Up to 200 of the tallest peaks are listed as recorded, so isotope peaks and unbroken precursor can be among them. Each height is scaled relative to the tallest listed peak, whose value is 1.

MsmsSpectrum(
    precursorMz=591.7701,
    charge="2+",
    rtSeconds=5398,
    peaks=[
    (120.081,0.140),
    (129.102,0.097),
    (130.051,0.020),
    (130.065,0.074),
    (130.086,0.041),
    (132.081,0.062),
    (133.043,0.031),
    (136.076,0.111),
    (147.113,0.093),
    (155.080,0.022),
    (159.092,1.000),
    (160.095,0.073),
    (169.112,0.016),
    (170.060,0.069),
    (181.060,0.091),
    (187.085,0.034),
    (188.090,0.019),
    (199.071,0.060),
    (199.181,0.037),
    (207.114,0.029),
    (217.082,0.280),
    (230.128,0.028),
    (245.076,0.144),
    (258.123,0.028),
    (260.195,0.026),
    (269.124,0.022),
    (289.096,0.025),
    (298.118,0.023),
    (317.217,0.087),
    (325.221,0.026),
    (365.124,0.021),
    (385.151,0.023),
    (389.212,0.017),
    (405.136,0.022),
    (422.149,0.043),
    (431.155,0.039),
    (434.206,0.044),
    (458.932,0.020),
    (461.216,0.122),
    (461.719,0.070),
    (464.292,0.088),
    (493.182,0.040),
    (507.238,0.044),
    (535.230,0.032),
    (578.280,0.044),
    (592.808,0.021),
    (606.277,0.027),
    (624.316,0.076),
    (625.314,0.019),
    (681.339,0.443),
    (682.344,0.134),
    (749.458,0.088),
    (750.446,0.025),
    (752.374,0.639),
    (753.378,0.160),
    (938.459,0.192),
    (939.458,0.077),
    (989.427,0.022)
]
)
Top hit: DEWAGC(+57.02)FGIK
Match confidence: probable
Not ruled out: none close
Chemical formula: C53H75N13O16S | Calculated mass: 1181.5175 Da | Matched intensity: 76% | Cleavages seen: 7 of 9 | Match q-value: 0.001 | Protein: SPARC (SPARC, P09486) | Protein's organism: Homo sapiens | Observed mass: 1181.526 Da
Assignments: {"120.08": "imm(F)", "129.10": "y1-H2O", "130.09": "y1-NH3", "133.04": "imm(C(cam))", "147.11": "y1", "159.09": "imm(W)", "160.10": "imm(W) iso1", "217.08": "a2", "230.13": "WA-CO internal", "245.08": "b2", "258.12": "WA internal", "260.20": "y2", "289.10": "AGC(+57.02) internal", "317.22": "y3", "422.15": "GC(+57.02)FG internal", "431.16": "b3", "461.22": "y8-NH3(2+)", "461.72": "y8-NH3(2+) iso1", "624.32": "y5", "625.31": "y5 iso1", "681.34": "y6", "682.34": "y6 iso1", "752.37": "y7", "753.38": "y7 iso1", "938.46": "y8", "939.46": "y8 iso1"}

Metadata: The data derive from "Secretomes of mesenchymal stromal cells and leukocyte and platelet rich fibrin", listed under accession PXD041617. Derived from Homo sapiens. Recorded for this sample: material: L-PRF conditioned medium; extract: conditioned medium, 3 kDa ultrafiltration. Protease used: trypsin. Instrument: LTQ Orbitrap Elite (fragmentation by HCD).